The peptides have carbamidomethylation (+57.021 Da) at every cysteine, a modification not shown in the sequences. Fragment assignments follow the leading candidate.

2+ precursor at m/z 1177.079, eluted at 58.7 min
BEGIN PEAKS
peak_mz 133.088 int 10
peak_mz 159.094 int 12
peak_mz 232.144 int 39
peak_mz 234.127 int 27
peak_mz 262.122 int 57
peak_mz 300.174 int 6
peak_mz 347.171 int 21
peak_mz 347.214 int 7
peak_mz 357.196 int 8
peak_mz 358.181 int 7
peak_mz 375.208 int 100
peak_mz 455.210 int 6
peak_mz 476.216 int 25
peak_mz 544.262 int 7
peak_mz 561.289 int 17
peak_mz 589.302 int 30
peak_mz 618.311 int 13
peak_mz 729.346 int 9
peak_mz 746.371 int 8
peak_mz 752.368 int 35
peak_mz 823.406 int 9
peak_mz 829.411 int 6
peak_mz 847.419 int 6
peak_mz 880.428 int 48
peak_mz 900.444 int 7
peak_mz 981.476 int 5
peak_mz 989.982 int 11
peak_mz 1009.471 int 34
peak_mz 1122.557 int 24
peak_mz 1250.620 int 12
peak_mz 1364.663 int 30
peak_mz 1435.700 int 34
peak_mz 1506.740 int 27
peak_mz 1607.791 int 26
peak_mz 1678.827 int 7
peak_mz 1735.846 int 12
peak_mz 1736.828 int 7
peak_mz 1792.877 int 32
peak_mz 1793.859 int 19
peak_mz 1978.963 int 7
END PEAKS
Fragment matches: y2 +GR = 232.144, y3 +D = 347.171, y4 +E = 476.216, y5 +L = 589.302, y6 +Y = 752.368, y7 +A = 823.406, y8 +G = 880.428, y9 +E = 1009.471, y10 +L = 1122.557, y11 +Q = 1250.620, y12 +N = 1364.663, y13 +A = 1435.700, y14 +A = 1506.740, y15 +T = 1607.791, y16 +A = 1678.827, y17 +G = 1735.846, y18 +G = 1792.877, y19 +W = 1978.963, y19(2+) = 989.982, b2 +NF = 262.122, b3 +L = 375.208, b4 +W = 561.289, b5 +G = 618.311, b7 +GA = 746.371, b8 +T = 847.419, b3-18 = 357.196, b3-17 = 358.181, b4-17 = 544.262, b7-17 = 729.346, b8-18 = 829.411, b9-18 = 900.444, a2 = 234.127, a3 = 347.214, internal LW = 300.174, imm(W) = 159.094
Best candidate: NFLWGGATAANQLEGAYLEDGR
Estimated probability: 99%
Other candidates: none in contention
Modifications: none
Chemical formula: C104H153N29O34
Matched intensity: 94%
Bond coverage: 19 of 21

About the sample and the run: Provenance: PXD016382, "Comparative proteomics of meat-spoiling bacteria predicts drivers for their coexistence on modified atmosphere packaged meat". The sample: material: bacterial cells; medium: meat simulation medium; time: exponential growth phase. The proteins were cleaved with trypsin. Precursors were fragmented using HCD; instrument: Q Exactive HF-X.